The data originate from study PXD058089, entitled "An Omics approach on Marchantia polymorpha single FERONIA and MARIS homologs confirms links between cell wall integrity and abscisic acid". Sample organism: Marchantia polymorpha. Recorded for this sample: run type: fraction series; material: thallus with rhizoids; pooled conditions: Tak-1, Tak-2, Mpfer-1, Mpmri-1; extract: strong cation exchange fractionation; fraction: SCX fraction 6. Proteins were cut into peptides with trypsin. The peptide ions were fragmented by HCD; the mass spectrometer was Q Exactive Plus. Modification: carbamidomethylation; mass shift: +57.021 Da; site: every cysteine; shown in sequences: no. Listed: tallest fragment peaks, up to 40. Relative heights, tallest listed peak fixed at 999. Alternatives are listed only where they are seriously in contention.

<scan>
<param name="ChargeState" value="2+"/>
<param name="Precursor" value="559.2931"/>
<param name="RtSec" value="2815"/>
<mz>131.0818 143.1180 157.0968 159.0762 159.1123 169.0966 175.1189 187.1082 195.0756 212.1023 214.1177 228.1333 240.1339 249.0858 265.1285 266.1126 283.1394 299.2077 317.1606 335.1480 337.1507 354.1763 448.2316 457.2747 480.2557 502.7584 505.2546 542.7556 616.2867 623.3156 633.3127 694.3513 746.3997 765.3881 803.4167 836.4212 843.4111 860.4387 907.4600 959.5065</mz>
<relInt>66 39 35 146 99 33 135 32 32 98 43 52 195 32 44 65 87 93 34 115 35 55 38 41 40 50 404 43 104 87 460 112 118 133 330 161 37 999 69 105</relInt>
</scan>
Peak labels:
y1: 175.1189
y2: 335.1480
y3: 448.2316
y4: 505.2546
y5: 633.3127
y5(2+): 317.1606
y6: 746.3997
y7: 803.4167
y8: 860.4387
y9: 959.5065
y9(2+): 480.2557
b2: 159.0762
y5-NH3: 616.2867
y8-NH3: 843.4111
b3-H2O: 240.1339
b5-H2O: 354.1763
a2: 131.0818
VG internal: 157.0968
SV-CO internal: 159.1123
SV-H2O internal: 169.0966
SV internal: 187.1082
VGG internal: 214.1177
GGI internal: 228.1333
Peptide call: ASVGGIQGICR
Reliability: confident
Elemental formula: C45H80N16O15S
Error: +0.6 ppm
Intensity explained: 75%
Cleavages seen: 9 of 10
Protein match: glycerophosphodiester phosphodiesterase (AXG93_537s1030, A0A176WEJ8)
Location: 202-212